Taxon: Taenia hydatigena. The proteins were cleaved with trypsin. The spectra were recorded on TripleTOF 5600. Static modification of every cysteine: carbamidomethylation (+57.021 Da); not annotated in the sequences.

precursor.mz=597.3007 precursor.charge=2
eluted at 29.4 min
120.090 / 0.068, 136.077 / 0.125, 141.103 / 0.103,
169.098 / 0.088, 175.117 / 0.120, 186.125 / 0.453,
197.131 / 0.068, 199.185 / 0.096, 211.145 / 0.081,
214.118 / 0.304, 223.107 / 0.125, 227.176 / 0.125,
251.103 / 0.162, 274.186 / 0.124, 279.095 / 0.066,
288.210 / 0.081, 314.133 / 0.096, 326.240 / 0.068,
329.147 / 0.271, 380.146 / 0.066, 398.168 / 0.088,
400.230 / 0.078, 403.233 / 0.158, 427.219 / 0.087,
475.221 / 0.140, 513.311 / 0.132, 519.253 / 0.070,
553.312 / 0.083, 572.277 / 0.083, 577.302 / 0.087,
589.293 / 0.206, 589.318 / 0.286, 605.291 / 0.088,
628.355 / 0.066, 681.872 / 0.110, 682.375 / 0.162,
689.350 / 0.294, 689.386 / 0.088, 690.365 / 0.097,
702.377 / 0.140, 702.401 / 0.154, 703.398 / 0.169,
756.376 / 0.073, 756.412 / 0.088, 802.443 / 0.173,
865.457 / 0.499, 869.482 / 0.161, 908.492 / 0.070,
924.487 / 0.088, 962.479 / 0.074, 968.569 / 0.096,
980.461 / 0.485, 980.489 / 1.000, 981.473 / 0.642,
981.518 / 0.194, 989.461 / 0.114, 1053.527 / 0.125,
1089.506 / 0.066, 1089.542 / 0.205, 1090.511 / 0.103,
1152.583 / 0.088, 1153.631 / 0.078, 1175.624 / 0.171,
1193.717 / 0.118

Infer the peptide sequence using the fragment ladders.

Precursor at m/z 597.3007 and 2+, hence neutral mass 1192.587 Da.

y-ion series, C-terminus onward, starting at 19.018 (water plus a proton):
y1 175.117: +156.099 = R
y2 274.186: +99.069 = V
y3 403.233: +129.047 = E
y4 589.318: +186.085 = W
y5 702.401: +113.083 = L/I
y6 865.457: +163.056 = Y
y7 980.489: +115.032 = D
Delta mass, final y ion to intact peptide (MH+): 213.11 = possibly G + R, or N + V

In the b series, reading runs from the N-terminus and begins at a proton (1.007):
b2 214.118: +213.111 = possibly G + R, or N + V
b3 329.147: +115.029 = D
b5 605.291: +276.144 = possibly L/I + Y

These steps get as far as {213.111}DYLWEVR, leaving the gaps open. L is written for L/I.

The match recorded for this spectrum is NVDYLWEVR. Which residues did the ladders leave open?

The gap of 213.111 is NV, calculated 213.111.
The whole peptide comes to 1192.588 Da, against 1192.587 measured.

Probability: 99%
Ion assignments: 980.489 y7, 865.457 y6, 186.125 a2, 214.118 b2, 589.318 y4, 329.147 b3, 403.233 y3, 702.401 y5, 136.077 Imm-Y, 274.186 y2, 175.117 y1, 605.291 b5, 577.302 a5, 572.277 y4-NH3, 962.479 y7-H2O